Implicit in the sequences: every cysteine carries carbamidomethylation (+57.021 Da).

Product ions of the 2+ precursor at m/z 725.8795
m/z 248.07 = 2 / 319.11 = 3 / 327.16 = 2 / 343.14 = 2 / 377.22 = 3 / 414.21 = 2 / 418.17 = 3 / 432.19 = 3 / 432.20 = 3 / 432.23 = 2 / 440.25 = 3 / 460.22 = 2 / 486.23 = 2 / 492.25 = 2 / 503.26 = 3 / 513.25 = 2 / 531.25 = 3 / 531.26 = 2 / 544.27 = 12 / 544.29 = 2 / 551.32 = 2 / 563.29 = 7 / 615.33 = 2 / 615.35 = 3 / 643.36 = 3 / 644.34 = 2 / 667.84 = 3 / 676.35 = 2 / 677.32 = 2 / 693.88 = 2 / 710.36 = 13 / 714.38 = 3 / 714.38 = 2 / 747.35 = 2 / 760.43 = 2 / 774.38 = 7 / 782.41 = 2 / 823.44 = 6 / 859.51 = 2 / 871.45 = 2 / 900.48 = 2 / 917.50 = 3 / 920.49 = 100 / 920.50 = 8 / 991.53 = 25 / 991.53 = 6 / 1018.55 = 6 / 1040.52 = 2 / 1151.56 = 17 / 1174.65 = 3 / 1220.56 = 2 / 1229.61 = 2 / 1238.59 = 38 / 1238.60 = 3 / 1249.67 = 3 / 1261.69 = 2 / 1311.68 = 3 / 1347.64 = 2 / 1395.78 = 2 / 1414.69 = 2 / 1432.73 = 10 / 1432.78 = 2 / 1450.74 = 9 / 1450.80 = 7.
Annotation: 492.25 (y4); 563.29 (y5 +A); 710.36 (y6 +F); 823.44 (y7 +L); 920.49 (y8 +P); 991.53 (y9 +A); 1151.56 (y10 +C); 1238.59 (y11 +S); 676.35 (y12^2 +L); 460.22 (b4); 531.26 (b5 +A); 513.25 (b5-H2O); 503.26 (a5); 1450.74 (precursor); 248.07 (int. SC); 319.11 (int. SCA); 432.19 (int. LSCA); 544.27 (int. PLFAD)
Sequence: VLSCAPLFADVMK (very high)
Calculated mass: 1449.7360 Da | Precursor mass error: +5.8 ppm | Matched intensity: 64% | Backbone bonds with an ion: 9 of 12 | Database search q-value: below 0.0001 | Protein: ribose-phosphate diphosphokinase (D1631_02560, A0A3M7TBM9) | Position in protein: 286-298 | Species: Chryseobacterium nematophagum | Measured neutral mass: 1449.744 Da | Order not fixed by the main ion series: D10-K13

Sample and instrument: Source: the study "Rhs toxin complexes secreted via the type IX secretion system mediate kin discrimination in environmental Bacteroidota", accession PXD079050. Species of origin: Chryseobacterium nematophagum. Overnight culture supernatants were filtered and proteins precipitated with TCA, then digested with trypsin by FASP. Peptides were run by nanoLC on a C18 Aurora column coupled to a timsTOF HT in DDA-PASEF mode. Protease: trypsin. The peptides were measured on timsTOF HT.